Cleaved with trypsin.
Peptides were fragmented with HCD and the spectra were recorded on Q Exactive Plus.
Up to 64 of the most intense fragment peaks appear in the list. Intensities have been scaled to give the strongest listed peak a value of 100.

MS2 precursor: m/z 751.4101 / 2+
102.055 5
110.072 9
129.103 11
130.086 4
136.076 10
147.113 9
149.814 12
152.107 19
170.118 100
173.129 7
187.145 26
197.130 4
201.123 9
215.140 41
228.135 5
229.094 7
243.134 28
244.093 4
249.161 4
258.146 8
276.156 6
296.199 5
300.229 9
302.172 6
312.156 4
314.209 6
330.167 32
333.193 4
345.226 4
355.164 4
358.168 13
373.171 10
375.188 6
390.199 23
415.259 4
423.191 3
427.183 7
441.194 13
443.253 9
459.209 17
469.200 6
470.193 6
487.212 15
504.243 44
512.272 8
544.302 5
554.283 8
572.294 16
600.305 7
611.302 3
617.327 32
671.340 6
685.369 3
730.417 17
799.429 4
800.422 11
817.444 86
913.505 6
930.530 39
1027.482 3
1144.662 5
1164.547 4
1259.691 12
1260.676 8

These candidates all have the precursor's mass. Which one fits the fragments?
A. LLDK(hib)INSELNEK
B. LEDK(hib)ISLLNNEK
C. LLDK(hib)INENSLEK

B = LEDK(hib)ISLLNNEK.

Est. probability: 90%
Interpreted peaks: y1 (147.113), y2 (276.156), y3 (390.199), y4 (504.243), y5 (617.327), y6 (730.417), y7 (817.444), y8 (930.530), y9 (1144.662), y10 (1259.691), b2 (243.134), b4 (572.294), b7++ (443.253), y1-H2O (129.103), y1-NH3 (130.086), y2-H2O (258.146), y3-NH3 (373.171), y4-NH3 (487.212), y5-NH3 (600.305), y7-H2O (799.429), y7-NH3 (800.422), y8-NH3 (913.505), b4-H2O (554.283), a2 (215.140), a3 (330.167), a4 (544.302), IS-CO internal (173.129), IS internal (201.123), LN internal (228.135), NN internal (229.094), NE internal (244.093), ISL-H2O internal (296.199), ISL internal (314.209), K(hib)IS internal (415.259), EDK(hib) internal (459.209), E immonium (102.055)